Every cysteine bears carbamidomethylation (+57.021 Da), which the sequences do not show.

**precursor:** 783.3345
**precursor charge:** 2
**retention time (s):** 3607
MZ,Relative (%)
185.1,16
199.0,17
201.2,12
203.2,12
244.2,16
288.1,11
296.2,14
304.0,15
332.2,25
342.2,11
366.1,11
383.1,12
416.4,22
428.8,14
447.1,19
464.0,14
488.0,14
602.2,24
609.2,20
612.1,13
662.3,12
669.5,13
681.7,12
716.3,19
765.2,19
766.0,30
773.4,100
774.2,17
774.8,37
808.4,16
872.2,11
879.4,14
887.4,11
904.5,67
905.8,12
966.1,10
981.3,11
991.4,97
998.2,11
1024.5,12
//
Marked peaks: 288.1: y2 +IR | 416.4: y3 +Q | 602.2: y4 +W | 716.3: y5 +N | 773.4: y6 +G | 904.5: y7 +M | 991.4: y8 +S | 203.2: b2 +SN(deam) | 332.2: b3 +E | 447.1: b4 +D | 662.3: b6 +QS | 887.4: y7-NH3 | 185.1: b2-H2O | 304.0: a3 | 774.8: parent-H2O++ | 774.2: y6 M+1
Proposed peptide: SN(deam)EDQSMGNWQIR [near certain]
Molecular formula: C63H96N20O25S
Theoretical neutral mass: 1564.6576 Da
Error: -2.0 ppm
Backbone bonds with an ion: 10 of 12
Taxon: Mus musculus
Observed mass: 1564.654 Da
Stretches of unproven order: S1-N2, I12-R13

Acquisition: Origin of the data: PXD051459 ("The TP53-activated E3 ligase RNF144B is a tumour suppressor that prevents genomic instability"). The origin of the sample is Mus musculus. The study asks which proteins the TP53 target E3 ubiquitin ligase RNF144B controls during suppression of transformation. Oncogene-expressing (E1A and HRas G12V) mouse embryonic fibroblasts carrying a control shRNA against Renilla luciferase or an shRNA against Rnf144b were compared by label-free steady-state proteomics in three biological replicates each. The sample: material: oncogene-expressing (E1A, HRas G12V) mouse embryonic fibroblasts; genotype: Rnf144b knockdown (shRNA); medium: DMEM with 10% FBS. Enzymatic digestion was performed using trypsin. Peptides were fragmented with HCD and the spectra were recorded on Orbitrap Eclipse. Fragment tolerance: 0.5 m/z.